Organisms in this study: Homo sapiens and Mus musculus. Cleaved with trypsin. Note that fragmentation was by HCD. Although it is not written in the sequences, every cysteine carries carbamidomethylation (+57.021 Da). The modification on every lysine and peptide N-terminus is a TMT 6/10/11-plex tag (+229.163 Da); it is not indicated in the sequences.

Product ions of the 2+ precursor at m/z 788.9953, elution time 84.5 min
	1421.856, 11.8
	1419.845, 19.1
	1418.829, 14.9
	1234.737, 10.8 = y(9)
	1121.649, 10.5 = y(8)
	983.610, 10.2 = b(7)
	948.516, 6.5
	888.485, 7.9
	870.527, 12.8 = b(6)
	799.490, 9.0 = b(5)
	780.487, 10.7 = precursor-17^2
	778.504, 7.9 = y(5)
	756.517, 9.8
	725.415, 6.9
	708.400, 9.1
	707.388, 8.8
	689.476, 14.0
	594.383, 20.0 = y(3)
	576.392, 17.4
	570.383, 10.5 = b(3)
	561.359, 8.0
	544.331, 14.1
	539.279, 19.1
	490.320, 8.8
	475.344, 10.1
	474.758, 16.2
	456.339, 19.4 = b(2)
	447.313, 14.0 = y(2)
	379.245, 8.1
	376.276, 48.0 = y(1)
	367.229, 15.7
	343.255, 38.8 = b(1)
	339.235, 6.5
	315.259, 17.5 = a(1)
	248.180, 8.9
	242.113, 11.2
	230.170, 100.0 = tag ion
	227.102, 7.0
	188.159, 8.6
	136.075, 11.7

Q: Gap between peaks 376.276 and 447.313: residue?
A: The gap is 71.037, which matches alanine (A), residue mass 71.037.

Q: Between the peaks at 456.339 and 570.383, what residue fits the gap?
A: That is a gap of 114.044, so it matches asparagine (N) (residue mass 114.043).

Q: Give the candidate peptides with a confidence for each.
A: LINTQAIFAK
Confidence: almost certain

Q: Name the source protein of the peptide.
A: Deoxyhypusine synthase (DHPS, P49366, Homo sapiens), residues 265 to 274 (other genes whose proteins hold it: 1).

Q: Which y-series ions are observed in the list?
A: y1, y2, y3, y5, y8 and y9.

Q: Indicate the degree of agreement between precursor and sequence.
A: From the calculated m/z, 788.9950, an error of +0.4 ppm follows.

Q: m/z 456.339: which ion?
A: For m/z 456.339, the assignment is b(2): the first 2 residues (LI), charge 1+.